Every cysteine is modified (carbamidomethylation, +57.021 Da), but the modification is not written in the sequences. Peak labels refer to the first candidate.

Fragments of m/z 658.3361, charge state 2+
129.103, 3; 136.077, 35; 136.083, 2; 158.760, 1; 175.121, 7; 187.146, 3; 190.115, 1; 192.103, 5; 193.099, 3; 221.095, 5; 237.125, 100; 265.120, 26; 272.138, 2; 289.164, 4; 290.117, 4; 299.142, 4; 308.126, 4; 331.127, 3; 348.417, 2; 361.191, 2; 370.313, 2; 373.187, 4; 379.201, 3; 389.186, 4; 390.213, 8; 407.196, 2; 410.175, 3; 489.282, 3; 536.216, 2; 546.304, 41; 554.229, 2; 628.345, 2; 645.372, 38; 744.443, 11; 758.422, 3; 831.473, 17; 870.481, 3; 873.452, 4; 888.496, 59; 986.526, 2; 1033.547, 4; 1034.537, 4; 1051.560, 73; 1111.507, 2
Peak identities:
136.077	Y immonium
175.121	y1
193.099	internal YG-CO
221.095	internal YG
237.125	a2
265.120	b2
272.138	y2-NH3
289.164	y2
290.117	internal YGS-H2O
308.126	internal YGS
373.187	y3-NH3
390.213	y3
407.196	internal YGSV
410.175	b3-H2O
489.282	y4
546.304	y5
554.229	b5-H2O
628.345	y6-NH3
645.372	y6
744.443	y7
831.473	y8
870.481	y9-H2O
888.496	y9
1033.547	y10-H2O
1034.537	y10-NH3
1051.560	y10
Match: TYYGSVVGVTNR
Confidence in the match: 0.99
Theoretical neutral mass: 1314.6568 Da
Bond coverage: 10 of 11
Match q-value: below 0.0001
Precursor neutral mass: 1314.658 Da
Residues whose order the peaks leave open: T1-Y2

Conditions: Proteins were subjected to digestion with trypsin. How were the spectra acquired? On Orbitrap Exploris 480, using HCD.